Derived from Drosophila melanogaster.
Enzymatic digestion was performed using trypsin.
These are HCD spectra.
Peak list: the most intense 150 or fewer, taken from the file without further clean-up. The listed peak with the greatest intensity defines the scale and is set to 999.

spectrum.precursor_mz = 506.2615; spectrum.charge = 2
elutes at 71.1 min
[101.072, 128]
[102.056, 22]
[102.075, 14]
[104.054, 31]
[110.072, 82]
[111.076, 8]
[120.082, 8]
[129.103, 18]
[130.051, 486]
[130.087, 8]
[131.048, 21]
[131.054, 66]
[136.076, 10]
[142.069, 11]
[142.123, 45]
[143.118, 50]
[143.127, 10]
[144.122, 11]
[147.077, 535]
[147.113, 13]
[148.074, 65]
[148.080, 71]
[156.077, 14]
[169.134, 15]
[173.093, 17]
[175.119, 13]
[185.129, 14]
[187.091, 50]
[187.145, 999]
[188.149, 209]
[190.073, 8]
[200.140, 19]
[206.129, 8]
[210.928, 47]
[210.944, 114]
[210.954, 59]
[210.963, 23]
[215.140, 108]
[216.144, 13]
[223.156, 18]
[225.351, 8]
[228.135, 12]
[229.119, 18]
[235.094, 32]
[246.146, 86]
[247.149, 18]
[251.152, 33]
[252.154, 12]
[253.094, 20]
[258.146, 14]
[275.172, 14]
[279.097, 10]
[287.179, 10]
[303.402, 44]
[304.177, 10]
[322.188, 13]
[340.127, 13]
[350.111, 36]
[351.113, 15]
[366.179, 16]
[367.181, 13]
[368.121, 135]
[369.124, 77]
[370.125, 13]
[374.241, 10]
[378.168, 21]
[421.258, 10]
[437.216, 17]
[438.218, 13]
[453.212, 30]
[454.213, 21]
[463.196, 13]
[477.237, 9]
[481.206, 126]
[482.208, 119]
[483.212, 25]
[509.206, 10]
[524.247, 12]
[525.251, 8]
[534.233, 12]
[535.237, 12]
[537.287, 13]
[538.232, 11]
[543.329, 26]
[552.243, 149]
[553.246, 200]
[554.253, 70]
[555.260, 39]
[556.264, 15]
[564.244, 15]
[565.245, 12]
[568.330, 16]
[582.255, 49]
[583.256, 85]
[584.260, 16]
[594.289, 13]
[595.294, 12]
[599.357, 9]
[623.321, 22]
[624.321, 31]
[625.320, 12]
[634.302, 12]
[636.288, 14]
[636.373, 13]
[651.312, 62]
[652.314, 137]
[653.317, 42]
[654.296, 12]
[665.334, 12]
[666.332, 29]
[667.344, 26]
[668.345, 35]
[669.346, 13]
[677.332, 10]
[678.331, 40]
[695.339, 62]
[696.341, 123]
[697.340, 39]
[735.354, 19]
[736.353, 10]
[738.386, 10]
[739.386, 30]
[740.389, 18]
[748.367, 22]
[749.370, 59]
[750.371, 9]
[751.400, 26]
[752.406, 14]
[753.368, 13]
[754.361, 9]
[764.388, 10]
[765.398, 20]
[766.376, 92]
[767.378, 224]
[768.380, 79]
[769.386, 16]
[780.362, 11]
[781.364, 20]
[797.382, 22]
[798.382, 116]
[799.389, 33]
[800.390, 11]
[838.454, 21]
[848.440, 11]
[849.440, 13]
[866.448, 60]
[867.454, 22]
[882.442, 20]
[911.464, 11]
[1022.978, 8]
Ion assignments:
* 147.077 = y1
* 246.146 = y2
* 797.382 = y7
* 215.140 = b2
* 582.255 = b5
* 695.339 = b6
* 766.376 = b7
* 130.051 = y1-NH3
* 228.135 = y2-H2O
* 229.119 = y2-NH3
* 665.334 = y6-NH3
* 780.362 = y7-NH3
* 564.244 = b5-H2O
* 677.332 = b6-H2O
* 748.367 = b7-H2O
* 187.145 = a2
* 667.344 = a6
* 738.386 = a7
* 185.129 = LA internal
* 223.156 = HL-CO internal
* 251.152 = HL internal
* 253.094 = DH internal
* 322.188 = HLA internal
* 366.179 = DHL internal
* 368.121 = DDH internal
* 421.258 = HLAV internal
* 437.216 = DHLA internal
* 481.206 = IDDH internal
* 101.072 = immonium Q
* 110.072 = immonium H
* 102.075 = immonium Q isotope
* 111.076 = immonium H isotope
* 131.054 = y1-NH3 isotope
* 148.080 = y1 isotope
* 188.149 = a2 isotope
* 216.144 = b2 isotope
* 247.149 = y2 isotope
* 252.154 = HL internal isotope
Putative peptide: TIDDHLAVQ [95%]
Formula: C43H70N12O16 | Error: +5.1 ppm | Share of listed intensity explained: 50% | Bonds covered: 5 of 8 | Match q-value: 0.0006 | Species: Drosophila melanogaster | Specificity: one end was not made by the enzyme